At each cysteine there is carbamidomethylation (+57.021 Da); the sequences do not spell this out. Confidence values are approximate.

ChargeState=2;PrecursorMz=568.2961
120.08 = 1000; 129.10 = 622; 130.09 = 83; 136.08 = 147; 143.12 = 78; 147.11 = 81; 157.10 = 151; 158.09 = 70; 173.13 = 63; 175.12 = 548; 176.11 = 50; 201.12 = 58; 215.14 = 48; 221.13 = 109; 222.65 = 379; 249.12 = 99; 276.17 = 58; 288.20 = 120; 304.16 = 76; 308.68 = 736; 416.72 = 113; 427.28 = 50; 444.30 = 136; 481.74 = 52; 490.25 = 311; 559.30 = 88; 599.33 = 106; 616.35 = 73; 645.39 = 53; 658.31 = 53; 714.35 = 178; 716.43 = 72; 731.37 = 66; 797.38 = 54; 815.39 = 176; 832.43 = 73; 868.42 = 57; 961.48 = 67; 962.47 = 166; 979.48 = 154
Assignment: GVFTDGDLRR, probability 99%
PTMs: none
Elemental formula: C48H78N16O16
Theoretical neutral mass: 1134.5782 Da
Matched intensity: 79%
Bonds covered: 6 of 9
Species: Cupriavidus metallidurans
Residues the ladder does not order: G1-V2, G6-D7, L8-R9
Peak assignments:
120.08 = 1000 imm F; 129.10 = 622 a(2); 130.09 = 83 ?; 136.08 = 147 ?; 143.12 = 78 ?; 147.11 = 81 ?; 157.10 = 151 b(2); 158.09 = 70 y(1)-NH3; 173.13 = 63 ?; 175.12 = 548 y(1); 176.11 = 50 ?; 201.12 = 58 ?; 215.14 = 48 ?; 221.13 = 109 FT-CO internal; 222.65 = 379 ?; 249.12 = 99 FT internal; 276.17 = 58 a(3); 288.20 = 120 ?; 304.16 = 76 b(3); 308.68 = 736 y(5)++; 416.72 = 113 y(7)++; 427.28 = 50 y(3)-NH3; 444.30 = 136 y(3); 481.74 = 52 y(8)-NH3++; 490.25 = 311 y(8)++; 559.30 = 88 parent-H2O++; 599.33 = 106 y(5)-NH3; 616.35 = 73 y(5); 645.39 = 53 ?; 658.31 = 53 ?; 714.35 = 178 y(6)-NH3; 716.43 = 72 ?; 731.37 = 66 y(6); 797.38 = 54 ?; 815.39 = 176 y(7)-NH3; 832.43 = 73 y(7); 868.42 = 57 ?; 961.48 = 67 b(9); 962.47 = 166 y(8)-NH3; 979.48 = 154 y(8)

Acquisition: The sample was obtained from Cupriavidus metallidurans CH34. Digestion of the proteins employed trypsin. Tandem mass spectra were obtained on Orbitrap Exploris 480 by means of HCD fragmentation.